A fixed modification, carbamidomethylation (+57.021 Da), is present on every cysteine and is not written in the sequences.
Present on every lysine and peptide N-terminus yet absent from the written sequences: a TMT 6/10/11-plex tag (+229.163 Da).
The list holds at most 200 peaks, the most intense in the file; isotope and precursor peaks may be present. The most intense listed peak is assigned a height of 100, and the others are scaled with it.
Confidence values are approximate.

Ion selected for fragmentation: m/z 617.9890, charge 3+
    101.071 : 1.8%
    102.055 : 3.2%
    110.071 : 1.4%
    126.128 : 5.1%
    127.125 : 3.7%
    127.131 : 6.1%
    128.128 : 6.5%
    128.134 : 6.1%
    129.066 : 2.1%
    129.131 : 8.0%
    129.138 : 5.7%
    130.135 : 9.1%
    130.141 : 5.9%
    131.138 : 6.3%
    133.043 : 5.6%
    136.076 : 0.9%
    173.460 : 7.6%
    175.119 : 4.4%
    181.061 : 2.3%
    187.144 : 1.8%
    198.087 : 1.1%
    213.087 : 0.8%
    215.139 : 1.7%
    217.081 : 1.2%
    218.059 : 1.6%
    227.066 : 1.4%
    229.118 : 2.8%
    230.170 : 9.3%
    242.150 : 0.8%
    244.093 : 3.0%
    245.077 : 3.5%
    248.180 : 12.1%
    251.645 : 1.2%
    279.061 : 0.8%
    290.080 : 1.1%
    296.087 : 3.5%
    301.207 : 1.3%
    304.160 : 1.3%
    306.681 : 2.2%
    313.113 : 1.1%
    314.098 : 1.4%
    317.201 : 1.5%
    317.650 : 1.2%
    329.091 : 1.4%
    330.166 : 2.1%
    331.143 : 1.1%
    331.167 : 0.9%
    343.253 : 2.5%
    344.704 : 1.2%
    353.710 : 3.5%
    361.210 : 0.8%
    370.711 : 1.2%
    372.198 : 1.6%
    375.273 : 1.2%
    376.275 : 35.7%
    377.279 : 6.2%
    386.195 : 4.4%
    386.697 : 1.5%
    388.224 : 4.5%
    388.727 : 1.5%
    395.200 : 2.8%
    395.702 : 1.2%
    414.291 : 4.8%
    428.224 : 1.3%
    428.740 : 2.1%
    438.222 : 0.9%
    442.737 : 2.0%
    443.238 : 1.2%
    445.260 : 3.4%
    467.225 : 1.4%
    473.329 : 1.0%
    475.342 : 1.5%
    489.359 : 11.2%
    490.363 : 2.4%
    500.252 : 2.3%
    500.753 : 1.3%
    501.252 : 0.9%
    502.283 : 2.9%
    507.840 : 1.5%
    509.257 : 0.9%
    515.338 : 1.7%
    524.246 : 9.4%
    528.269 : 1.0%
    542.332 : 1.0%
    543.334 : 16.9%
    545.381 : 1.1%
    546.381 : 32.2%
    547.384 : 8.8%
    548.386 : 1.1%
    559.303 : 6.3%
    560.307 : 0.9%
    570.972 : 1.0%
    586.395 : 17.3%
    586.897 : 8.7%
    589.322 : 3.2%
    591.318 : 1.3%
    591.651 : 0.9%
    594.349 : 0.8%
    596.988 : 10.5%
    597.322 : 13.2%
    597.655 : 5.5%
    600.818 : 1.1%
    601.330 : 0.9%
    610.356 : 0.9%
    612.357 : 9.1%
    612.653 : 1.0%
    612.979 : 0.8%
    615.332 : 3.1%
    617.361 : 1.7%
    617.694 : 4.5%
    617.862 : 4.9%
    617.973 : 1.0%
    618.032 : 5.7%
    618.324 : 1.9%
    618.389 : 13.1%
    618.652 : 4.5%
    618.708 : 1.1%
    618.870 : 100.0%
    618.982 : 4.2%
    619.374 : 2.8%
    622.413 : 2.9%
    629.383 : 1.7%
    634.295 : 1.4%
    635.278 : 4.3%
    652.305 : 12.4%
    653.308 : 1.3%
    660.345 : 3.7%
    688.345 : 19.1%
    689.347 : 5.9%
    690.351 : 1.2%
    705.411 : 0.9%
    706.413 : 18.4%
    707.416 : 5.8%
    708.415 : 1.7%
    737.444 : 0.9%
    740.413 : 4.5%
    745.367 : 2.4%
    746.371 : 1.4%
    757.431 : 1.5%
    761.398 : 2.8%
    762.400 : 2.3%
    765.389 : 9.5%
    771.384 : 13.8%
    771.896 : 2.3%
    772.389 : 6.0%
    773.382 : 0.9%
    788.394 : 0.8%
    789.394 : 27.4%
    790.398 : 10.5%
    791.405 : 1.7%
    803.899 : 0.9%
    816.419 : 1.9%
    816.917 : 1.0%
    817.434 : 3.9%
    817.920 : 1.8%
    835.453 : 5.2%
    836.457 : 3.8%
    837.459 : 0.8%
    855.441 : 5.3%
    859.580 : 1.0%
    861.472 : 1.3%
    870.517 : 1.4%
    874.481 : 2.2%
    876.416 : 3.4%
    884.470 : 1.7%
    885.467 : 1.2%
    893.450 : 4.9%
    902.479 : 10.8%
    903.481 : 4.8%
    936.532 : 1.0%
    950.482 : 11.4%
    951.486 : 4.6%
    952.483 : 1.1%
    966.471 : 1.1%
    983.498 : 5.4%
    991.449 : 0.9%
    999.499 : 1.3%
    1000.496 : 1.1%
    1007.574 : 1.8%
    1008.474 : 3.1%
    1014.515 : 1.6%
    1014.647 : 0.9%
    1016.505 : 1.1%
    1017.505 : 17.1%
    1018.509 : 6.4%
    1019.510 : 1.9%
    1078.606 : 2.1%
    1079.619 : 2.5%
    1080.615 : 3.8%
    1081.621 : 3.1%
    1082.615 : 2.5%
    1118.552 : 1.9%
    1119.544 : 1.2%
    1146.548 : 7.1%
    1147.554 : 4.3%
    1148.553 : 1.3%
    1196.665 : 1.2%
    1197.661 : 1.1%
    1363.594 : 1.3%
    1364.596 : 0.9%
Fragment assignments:
* 101.071 = imm. Q
* 102.055 = imm. E
* 126.128 = tag reporter
* 127.125 = tag reporter
* 127.131 = tag reporter
* 128.128 = tag reporter
* 128.134 = tag reporter
* 129.131 = tag reporter
* 129.138 = tag reporter
* 130.135 = tag reporter
* 130.141 = tag reporter
* 131.138 = tag reporter
* 133.043 = imm. C(cam)
* 187.144 = TL-CO internal
* 215.139 = TL internal
* 217.081 = DE-CO internal
* 218.059 = CG internal
* 227.066 = DE-H2O internal
* 229.118 = LD internal
* 230.170 = whole tag
* 244.093 = GGE internal
* 245.077 = DE internal
* 290.080 = EC internal
* 317.201 = b_1
* 330.166 = TLD internal
* 331.143 = CGL internal
* 331.167 = TLD internal isotope
* 353.710 = y_4 2+
* 376.275 = y_1
* 377.279 = y_1 isotope
* 445.260 = b_2
* 489.359 = y_2
* 490.363 = y_2 isotope
* 502.283 = b_3
* 546.381 = y_3
* 547.384 = y_3 isotope
* 548.386 = y_3 2nd isotope
* 559.303 = b_4
* 560.307 = b_4 isotope
* 688.345 = b_5
* 689.347 = b_5 isotope
* 690.351 = b_5 2nd isotope
* 706.413 = y_4
* 707.416 = y_4 isotope
* 708.415 = y_4 2nd isotope
* 761.398 = a_6
* 762.400 = a_6 isotope
* 771.384 = b_6-H2O
* 772.389 = b_6-H2O isotope
* 789.394 = b_6
* 790.398 = b_6 isotope
* 791.405 = b_6 2nd isotope
* 835.453 = y_5
* 836.457 = y_5 isotope
* 837.459 = y_5 2nd isotope
* 874.481 = a_7
* 884.470 = b_7-H2O
* 885.467 = b_7-H2O isotope
* 902.479 = b_7
* 903.481 = b_7 isotope
* 950.482 = y_6
* 951.486 = y_6 isotope
* 952.483 = y_6 2nd isotope
* 999.499 = b_8-H2O
* 1000.496 = b_8-H2O isotope
* 1017.505 = b_8
* 1018.509 = b_8 isotope
* 1019.510 = b_8 2nd isotope
* 1118.552 = a_9
* 1146.548 = b_9
* 1147.554 = b_9 isotope
* 1148.553 = b_9 2nd isotope
* 1363.594 = b_11
* 1364.596 = b_11 isotope
Proposed peptide: SQGGETLDECGLK
Confidence in the match: almost certain
Mods: only the fixed ones; Theoretical neutral mass: 1850.9450 Da; Error: +0.1 ppm; Bonds covered: 12 of 12; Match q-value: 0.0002; Taxon: Homo sapiens; Neutral mass: 1850.945 Da

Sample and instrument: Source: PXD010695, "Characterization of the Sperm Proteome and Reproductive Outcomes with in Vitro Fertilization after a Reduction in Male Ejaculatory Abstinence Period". Origin (species): Homo sapiens. enzyme=trypsin. Instrument: Orbitrap Fusion, HCD.